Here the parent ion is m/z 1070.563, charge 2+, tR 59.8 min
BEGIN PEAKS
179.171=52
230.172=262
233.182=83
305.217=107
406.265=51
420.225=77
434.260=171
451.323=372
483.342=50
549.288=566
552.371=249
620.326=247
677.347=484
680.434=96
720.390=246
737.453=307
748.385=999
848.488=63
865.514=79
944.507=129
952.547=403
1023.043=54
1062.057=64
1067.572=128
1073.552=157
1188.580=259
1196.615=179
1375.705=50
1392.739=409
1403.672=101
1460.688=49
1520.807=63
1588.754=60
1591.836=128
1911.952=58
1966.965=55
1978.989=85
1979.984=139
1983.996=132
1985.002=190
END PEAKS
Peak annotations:
305.217,tag ion
406.265,a1
434.260,b1
451.323,y1
549.288,b2
552.371,y2
620.326,b3
677.347,b4
680.434,y3
720.390,a5
737.453,y4
748.385,b5
848.488,y5-NH3
865.514,y5
944.507,b7
952.547,y6
1062.057,precursor-NH3++
1067.572,y7
1073.552,b8
1188.580,b9
1196.615,y8
1375.705,y10-NH3
1392.739,y10
1403.672,b11
1460.688,b12
1520.807,y12
1588.754,b13
1591.836,y13
Proposed sequence: (tmtpro)-EDAGAPVEDSQGQTK(tmtpro)
Probability correct: 0.99
Alternatives: n/a
PTMs: a TMTpro tag on the N-terminus and a TMTpro tag on K15
Elemental formula: C77[13C]14H148N20[15N]4O34
Matched intensity: 83%
Bonds covered: 13 of 14
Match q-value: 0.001
Source protein: Secretogranin-1 (Chgb, P16014)
Protein positions: 102-116
Measured neutral mass: 2139.111 Da

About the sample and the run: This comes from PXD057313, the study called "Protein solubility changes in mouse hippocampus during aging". Sample species: Mus musculus. The study examines how protein solubility changes in the mouse hippocampus during aging, profiling soluble and insoluble protein fractions. Samples from different ages and fractions were labelled with 18-plex TMT, pooled, and fractionated by basic pH reverse phase chromatography, so each run holds all conditions. Recorded for this sample: run type: fraction series; material: hippocampus; fraction: 10. Peptides were generated by digestion with trypsin. Fragment spectra were generated by HCD and measured on Orbitrap Exploris 480.